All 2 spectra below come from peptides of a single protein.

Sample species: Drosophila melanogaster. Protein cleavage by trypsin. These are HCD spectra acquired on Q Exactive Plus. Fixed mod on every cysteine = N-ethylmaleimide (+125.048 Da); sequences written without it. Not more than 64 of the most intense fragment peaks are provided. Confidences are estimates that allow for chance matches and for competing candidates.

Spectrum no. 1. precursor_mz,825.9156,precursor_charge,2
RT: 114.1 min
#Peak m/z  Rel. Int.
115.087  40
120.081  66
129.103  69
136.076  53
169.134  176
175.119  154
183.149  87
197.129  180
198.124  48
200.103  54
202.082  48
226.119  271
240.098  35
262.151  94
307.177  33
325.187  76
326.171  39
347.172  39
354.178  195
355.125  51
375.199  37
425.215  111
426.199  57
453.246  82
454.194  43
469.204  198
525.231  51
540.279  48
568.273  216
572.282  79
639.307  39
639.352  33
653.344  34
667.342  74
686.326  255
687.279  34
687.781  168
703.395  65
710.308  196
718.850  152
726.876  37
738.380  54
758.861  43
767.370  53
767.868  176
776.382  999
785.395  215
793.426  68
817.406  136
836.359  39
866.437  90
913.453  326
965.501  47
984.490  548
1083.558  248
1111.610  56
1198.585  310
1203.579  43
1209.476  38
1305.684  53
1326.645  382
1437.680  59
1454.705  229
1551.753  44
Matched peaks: immonium F (120.08); immonium Y (136.08); a2 (169.13); y1 (175.12); b2 (197.13); int. PQ-CO (198.12); int. AQ (200.10); int. PQ (226.12); y2 (262.15); b3-H2O (307.18); b3 (325.19); int. PQQ (354.18); y3 (425.22); b4 (453.25); int. PQQD (469.20); a5 (540.28); b5 (568.27); y4 (572.28); int. PQQDVA (639.31); b6 (667.34); y5 (686.33); y12-H2O²⁺ (718.85); b7 (738.38); y13-NH3²⁺ (767.87); y13²⁺ (776.38); y6 (785.40); parent-NH3²⁺ (817.41); b8 (866.44); y7 (913.45); b9 (965.50); y8 (984.49); y9 (1083.56); y10 (1198.59); y11 (1326.65); y12-NH3 (1437.68); y12 (1454.71); y13 (1551.75)
Peptide: VPQQDVAQVNFYSR - confident

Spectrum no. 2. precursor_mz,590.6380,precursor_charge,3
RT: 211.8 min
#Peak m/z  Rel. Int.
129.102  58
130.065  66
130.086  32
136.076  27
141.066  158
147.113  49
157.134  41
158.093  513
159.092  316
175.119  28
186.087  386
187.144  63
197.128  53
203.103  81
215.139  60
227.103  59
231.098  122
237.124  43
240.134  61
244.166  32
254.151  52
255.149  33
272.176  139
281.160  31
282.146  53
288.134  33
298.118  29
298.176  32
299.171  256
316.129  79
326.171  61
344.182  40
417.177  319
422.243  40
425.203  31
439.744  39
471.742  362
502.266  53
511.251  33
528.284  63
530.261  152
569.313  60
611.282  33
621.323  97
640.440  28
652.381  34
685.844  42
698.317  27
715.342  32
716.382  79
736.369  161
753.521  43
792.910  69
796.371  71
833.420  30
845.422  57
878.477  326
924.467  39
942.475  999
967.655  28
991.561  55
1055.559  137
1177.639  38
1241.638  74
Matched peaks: y1-H2O (129.10); y1-NH3 (130.09); y1 (147.11); a2 (158.09); immonium W (159.09); b2 (186.09); int. IT-CO (187.14); int. IT-H2O (197.13); int. TE-CO (203.10); int. IT (215.14); int. PE (227.10); int. TE (231.10); b3-H2O (281.16); b3-NH3 (282.15); int. EW-CO (288.13); int. EW-H2O (298.12); b3 (299.17); int. EW (316.13); int. ITE-H2O (326.17); int. ITE (344.18); int. TEW (417.18); y3 (422.24); y7-CH4SO²⁺ (439.74); y7²⁺ (471.74); b5-H2O (511.25); y8²⁺ (528.28); int. ITEW (530.26); y4 (569.31); y9²⁺ (621.32); y5-CH4SO (652.38); y10²⁺ (685.84); b6-NH3 (698.32); b6 (715.34); y5 (716.38); y11²⁺ (736.37); y12²⁺ (792.91); int. PEFFM[+15.9949]K (796.37); y6 (845.42); y7-CH4SO (878.48); y7-H2O (924.47); y7 (942.48); y8-CH4SO (991.56); y8 (1055.56); y9-CH4SO (1177.64); y9 (1241.64)
Peptide: NAITEWLPEFFM[+15.9949]KK - confident

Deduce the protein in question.
protein O-GlcNAcase (Oga, Q9VDC9).

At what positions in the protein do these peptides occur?
NAITEWLPEFFMKK (333-346), VPQQDVAQVNFYSR (985-998).

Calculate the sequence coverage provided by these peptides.
Covered: 28 of 1019 residues = 3%.